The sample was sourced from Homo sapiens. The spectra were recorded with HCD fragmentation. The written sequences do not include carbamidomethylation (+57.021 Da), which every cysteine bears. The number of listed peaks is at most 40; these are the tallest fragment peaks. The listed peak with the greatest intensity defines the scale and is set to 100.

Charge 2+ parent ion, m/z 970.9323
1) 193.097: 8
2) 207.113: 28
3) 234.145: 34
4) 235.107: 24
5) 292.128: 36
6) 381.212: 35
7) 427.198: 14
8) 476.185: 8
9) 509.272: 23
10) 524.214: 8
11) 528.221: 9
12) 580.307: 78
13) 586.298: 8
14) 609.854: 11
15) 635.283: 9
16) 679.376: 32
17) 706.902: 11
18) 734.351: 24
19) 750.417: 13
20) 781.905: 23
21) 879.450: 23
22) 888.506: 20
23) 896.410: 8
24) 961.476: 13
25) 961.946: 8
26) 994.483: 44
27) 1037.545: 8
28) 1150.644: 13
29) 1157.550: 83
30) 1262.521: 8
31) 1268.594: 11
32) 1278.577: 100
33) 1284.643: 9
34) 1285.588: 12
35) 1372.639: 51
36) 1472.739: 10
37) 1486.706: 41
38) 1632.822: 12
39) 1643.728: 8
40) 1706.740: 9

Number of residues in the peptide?
The peptide has 17 residues.

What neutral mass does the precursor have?
1939.850 Da, obtained as 2 × (m/z − 1.00728).

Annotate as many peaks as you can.
234.145 is y2, 381.212 is y3, 509.272 is y4, 580.307 is y5, 679.376 is y6, 750.417 is y7, 879.450 is y8, 994.483 is y9, 1157.550 is y10, 1285.588 is y11, 1372.639 is y12, 1706.740 is y15, 235.107 is b2, 292.128 is b3, 1268.594 is y11-NH3, 207.113 is a2

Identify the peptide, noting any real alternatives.
AYGYNSQYDEAVAQFSK (99%)

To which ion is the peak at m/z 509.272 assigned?
m/z 509.272 is due to y4, that is, the last 4 residues (QFSK), charge 1+.

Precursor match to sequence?
m/z (calc) = 970.9367; error = -4.5 ppm.

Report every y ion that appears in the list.
y2, y3, y4, y5, y6, y7, y8, y9, y10, y11, y12 and y15.

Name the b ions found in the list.
b2 and b3.